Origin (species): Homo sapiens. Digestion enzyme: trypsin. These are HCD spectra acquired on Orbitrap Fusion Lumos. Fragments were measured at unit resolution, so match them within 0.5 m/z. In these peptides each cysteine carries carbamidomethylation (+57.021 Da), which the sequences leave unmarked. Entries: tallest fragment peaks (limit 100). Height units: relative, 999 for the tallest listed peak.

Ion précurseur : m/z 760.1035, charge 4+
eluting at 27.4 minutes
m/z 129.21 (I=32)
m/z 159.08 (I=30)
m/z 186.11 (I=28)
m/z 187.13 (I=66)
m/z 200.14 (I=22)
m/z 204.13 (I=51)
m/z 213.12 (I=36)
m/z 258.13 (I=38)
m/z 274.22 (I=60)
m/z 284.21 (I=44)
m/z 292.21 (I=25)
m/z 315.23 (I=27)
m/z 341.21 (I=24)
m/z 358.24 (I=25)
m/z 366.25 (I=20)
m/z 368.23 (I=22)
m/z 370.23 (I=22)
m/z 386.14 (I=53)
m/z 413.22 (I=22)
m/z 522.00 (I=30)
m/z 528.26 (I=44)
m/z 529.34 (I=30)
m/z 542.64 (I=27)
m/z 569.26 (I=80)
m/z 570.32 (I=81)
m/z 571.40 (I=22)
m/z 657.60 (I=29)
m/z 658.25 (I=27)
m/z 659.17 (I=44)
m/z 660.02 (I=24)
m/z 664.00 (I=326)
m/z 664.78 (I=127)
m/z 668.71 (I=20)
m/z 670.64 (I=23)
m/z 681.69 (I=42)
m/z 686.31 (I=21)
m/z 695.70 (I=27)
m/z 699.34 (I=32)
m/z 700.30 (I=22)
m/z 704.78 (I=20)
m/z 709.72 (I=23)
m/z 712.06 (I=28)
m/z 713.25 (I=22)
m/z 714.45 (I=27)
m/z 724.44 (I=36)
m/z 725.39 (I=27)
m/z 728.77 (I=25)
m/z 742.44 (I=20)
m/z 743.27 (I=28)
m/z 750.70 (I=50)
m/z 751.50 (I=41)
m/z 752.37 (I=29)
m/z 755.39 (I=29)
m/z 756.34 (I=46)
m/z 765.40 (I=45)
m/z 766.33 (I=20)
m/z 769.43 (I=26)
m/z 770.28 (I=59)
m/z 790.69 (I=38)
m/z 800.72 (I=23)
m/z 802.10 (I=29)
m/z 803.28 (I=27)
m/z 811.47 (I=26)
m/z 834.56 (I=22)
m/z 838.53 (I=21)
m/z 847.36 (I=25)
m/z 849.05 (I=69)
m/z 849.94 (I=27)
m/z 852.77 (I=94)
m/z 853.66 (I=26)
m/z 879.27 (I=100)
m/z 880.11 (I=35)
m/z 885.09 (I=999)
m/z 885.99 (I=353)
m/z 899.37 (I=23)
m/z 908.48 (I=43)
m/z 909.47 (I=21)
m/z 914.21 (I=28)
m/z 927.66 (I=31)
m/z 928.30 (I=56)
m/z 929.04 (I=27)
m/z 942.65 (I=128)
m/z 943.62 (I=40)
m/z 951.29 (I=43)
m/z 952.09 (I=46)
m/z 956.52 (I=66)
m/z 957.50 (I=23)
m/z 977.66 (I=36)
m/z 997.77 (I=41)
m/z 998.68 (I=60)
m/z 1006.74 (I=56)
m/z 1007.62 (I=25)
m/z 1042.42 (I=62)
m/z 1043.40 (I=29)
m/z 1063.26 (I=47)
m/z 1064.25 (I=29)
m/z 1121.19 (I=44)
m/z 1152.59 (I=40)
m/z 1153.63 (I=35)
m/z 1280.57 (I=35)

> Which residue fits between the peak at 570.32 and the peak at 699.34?
The difference is 129.02, which corresponds to glutamate (E), residue mass 129.04.

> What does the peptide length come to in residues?
It has 30 residues.

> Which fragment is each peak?
570.32 -> y6, 699.34 -> y7, 956.52 -> y9, 942.65 -> y18++, 852.77 -> y24+++, 885.09 -> y25+++, 187.13 -> b2, 258.13 -> b3, 315.23 -> b4, 386.14 -> b5, 571.40 -> y6 M+1, 957.50 -> y9 M+1

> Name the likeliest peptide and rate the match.
1. GEAGAPGEEDIQGPTKADTEKWAEGGGHSR (confidence 99%)

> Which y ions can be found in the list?
y6, y7, y9, y18, y24 and y25.

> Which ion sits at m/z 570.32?
That peak, m/z 570.32, is y6: the last 6 residues (GGGHSR), charge 1+.

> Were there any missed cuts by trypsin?
2, C-terminal to K16 and K21.

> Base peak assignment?
At m/z 885.09 the ion is y25+++, which denotes the last 25 residues (PGEEDIQGPTKADTEKWAEGGGHSR), charge 3+.